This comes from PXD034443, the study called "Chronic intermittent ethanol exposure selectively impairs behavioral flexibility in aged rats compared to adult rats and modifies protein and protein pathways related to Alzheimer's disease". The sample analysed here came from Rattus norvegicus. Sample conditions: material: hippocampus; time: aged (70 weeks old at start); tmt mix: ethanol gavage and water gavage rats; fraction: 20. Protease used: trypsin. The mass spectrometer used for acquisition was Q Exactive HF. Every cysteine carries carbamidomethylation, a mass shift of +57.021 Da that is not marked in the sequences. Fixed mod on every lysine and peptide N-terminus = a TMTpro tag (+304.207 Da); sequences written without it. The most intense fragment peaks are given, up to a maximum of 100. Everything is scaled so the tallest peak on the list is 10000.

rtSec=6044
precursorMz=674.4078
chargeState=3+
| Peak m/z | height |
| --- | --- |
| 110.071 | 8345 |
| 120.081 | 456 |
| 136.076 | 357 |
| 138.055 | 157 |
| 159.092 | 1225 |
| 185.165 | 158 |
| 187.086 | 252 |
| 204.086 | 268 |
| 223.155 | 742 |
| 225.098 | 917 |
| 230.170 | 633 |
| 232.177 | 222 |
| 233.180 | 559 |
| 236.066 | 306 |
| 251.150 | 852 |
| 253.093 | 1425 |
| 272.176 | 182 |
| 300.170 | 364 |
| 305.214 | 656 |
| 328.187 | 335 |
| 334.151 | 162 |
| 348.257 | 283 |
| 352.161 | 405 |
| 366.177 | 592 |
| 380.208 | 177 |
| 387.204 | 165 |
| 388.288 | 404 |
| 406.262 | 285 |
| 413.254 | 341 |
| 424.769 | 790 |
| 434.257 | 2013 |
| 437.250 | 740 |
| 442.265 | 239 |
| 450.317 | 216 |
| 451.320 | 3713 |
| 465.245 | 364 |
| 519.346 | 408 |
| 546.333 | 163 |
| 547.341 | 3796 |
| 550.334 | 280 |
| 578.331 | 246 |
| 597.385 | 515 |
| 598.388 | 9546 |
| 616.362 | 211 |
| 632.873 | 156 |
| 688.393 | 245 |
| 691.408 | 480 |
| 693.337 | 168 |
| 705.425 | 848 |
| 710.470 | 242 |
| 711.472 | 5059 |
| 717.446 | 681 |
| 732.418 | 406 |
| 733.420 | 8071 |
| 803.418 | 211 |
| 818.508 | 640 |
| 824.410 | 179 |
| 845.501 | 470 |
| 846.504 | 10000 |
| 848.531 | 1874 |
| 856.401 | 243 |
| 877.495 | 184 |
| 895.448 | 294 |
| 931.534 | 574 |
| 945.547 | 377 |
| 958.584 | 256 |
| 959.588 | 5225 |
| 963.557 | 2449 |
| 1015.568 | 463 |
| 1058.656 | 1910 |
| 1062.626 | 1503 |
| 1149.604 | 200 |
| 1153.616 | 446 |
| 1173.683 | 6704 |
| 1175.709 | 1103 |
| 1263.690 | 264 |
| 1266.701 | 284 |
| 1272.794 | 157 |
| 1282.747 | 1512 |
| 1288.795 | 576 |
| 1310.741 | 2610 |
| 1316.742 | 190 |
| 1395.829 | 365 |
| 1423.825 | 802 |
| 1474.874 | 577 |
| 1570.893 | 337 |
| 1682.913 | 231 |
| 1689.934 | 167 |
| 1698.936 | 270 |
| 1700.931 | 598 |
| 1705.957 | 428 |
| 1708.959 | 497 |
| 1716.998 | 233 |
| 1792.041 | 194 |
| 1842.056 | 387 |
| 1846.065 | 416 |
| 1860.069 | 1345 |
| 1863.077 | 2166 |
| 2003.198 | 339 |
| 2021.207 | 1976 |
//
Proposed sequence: EIWLLVDHLFK (confidence 99%)
PTMs: only the fixed ones
Formula: C86[13C]14H155N17[15N]4O22
Theoretical neutral mass: 2020.2007 Da
Precursor mass error: +0.4 ppm
Bond coverage: 10 of 10
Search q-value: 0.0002
Protein's organism: Rattus norvegicus
Precursor neutral mass: 2020.202 Da
Explained peaks: H immonium 110.071 | F immonium 120.081 | W immonium 159.092 | int HL-CO 223.155 | int DH-CO 225.098 | int HL 251.150 | int DH 253.093 | int IW-CO 272.176 | int IW 300.170 | cleaved tag 305.214 | int LVD 328.187 | int VDH 352.161 | int DHL 366.177 | a1 406.262 | int IWL 413.254 | y4++ 424.769 | b1 434.257 | y1 451.320 | int LVDH 465.245 | a2 519.346 | b2 547.341 | y2 598.388 | a3 705.425 | y3 711.472 | b3 733.420 | a4 818.508 | b4 846.504 | y4 848.531 | y5-H2O 945.547 | b5 959.588 | y5 963.557 | b6 1058.656 | y6 1062.626 | b7 1173.683 | y7 1175.709 | a8 1282.747 | y8 1288.795 | b8 1310.741 | a9 1395.829 | b9 1423.825 | y9 1474.874 | b10 1570.893 | parent 2021.207